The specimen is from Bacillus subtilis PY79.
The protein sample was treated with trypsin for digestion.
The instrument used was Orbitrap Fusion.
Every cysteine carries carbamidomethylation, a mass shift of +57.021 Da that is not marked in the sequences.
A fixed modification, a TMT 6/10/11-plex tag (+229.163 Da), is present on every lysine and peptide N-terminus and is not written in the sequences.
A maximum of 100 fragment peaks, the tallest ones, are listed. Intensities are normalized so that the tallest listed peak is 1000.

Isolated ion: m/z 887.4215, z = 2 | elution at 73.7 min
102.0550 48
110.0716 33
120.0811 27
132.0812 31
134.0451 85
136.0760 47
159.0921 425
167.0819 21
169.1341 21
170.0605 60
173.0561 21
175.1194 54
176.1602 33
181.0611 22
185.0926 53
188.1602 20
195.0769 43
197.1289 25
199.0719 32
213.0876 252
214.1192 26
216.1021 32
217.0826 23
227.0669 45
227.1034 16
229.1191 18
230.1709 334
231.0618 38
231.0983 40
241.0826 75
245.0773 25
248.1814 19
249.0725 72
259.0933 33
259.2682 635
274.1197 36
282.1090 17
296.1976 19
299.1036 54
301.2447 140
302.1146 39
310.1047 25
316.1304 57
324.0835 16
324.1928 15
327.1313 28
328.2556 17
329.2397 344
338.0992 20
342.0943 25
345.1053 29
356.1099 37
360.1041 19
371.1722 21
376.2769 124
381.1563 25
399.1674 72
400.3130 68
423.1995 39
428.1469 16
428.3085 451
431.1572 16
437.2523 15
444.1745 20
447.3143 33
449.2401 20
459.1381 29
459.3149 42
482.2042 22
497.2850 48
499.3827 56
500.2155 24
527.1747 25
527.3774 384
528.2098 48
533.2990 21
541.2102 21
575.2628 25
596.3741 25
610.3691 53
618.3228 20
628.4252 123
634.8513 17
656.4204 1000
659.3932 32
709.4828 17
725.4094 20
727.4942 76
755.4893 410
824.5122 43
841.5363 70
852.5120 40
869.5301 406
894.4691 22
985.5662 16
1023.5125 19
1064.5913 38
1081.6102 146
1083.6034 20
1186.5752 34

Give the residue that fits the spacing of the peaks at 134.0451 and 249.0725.
Subtraction gives 115.0274, which matches the residue mass of aspartate (D) (115.0269).

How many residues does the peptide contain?
Number of residues: 13.

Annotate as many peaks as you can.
{"b(4)": 656.4204, "b(2)": 428.3085, "imm W": 159.0921, "b(5)": 755.4893, "b(6)": 869.5301, "b(3)": 527.3774, "b(1)": 329.2397, "tag ion": 230.1709, "PD internal": 213.0876, "b(8)": 1081.6102, "a(1)": 301.2447, "a(4)": 628.4252, "y(1)": 134.0451, "a(5)": 727.4942, "EE-H2O internal": 241.0826, "y(2)": 249.0725, "PDW internal": 399.1674, "a(6)": 841.5363, "a(2)": 400.3130, "WE internal": 316.1304, "a(3)": 499.3827, "PD-CO internal": 185.0926, "PDWE internal": 528.2098, "imm E": 102.0550, "ED-H2O internal": 227.0669, "EE-CO internal": 231.0983, "b(6)-NH3": 852.5120, "DW internal": 302.1146, "b(8)-NH3": 1064.5913, "y(2)-H2O": 231.0618, "DW-CO internal": 274.1197, "EE internal": 259.0933, "NPD internal": 327.1313, "VN internal": 214.1192, "ED internal": 245.0773, "ED-CO internal": 217.0826, "y(3)-H2O": 360.1041, "VE internal": 229.1191, "DWE internal": 431.1572}

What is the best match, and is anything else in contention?
#1 VVVEVNPDWEEDD: near certain

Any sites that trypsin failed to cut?
No missed sites.

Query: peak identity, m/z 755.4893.
It is b(5) at m/z 755.4893: the first 5 residues (VVVEV), charge 1+.

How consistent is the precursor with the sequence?
The error is -1.3 ppm relative to the theoretical m/z of 887.4227.